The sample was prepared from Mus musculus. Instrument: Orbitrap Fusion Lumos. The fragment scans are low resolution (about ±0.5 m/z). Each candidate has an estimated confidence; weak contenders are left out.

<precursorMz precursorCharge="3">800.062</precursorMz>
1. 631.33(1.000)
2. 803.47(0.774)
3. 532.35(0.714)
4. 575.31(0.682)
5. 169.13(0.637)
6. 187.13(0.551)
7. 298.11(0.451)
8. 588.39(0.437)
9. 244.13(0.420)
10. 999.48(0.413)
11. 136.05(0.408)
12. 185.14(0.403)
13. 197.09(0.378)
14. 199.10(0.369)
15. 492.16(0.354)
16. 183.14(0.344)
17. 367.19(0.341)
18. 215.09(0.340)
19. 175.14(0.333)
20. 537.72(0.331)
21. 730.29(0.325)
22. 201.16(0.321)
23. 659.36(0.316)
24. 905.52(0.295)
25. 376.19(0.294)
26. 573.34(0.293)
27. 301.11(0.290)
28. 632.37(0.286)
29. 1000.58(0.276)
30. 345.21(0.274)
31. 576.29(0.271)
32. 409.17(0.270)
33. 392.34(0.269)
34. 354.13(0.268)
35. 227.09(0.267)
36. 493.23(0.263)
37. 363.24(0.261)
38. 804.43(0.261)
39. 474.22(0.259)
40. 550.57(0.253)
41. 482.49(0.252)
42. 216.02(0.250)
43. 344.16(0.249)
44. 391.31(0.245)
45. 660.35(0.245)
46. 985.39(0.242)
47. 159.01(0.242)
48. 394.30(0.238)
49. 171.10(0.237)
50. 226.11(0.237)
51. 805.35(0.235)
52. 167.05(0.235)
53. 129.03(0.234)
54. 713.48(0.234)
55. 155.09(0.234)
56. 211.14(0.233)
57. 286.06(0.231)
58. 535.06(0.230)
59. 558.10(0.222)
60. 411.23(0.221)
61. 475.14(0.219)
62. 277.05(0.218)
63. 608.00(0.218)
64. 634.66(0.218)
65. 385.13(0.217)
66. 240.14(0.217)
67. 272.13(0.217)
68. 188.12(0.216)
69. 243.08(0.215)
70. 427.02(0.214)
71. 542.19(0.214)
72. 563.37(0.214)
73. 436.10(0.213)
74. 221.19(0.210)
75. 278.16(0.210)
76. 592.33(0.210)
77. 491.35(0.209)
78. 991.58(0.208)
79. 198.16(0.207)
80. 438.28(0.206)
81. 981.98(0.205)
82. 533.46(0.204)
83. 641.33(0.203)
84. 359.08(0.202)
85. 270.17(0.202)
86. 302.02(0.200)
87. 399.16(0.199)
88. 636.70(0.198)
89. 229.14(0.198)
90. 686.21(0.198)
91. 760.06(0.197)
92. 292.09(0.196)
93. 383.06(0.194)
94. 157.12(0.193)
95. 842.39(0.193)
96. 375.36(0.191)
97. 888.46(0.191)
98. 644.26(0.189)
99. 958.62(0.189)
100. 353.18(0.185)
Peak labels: 175.14 (y(1)+), 532.35 (y(4)+), 631.33 (y(5)+), 803.47 (y(7)+), 999.48 (y(9)+), 363.24 (b(3)+), 492.16 (b(4)+), 588.39 (b(11)++), 157.12 (y(1)-H2O+), 270.17 (y(2)-H2O+), 199.10 (b(2)-NH3+), 474.22 (b(4)-H2O+), 533.46 (y(4)+ M+1), 632.37 (y(5)+ M+1), 804.43 (y(7)+ M+1), 1000.58 (y(9)+ M+1)
Top candidate: NTFEVIPVTSSGS(ph)PVGDVPFIR (prob. 0.75) / NTFEVIPVT(ph)SSGSPVGDVPFIR (prob. 0.05)
Localization is not certain.
Precursor neutral mass: 2397.164 Da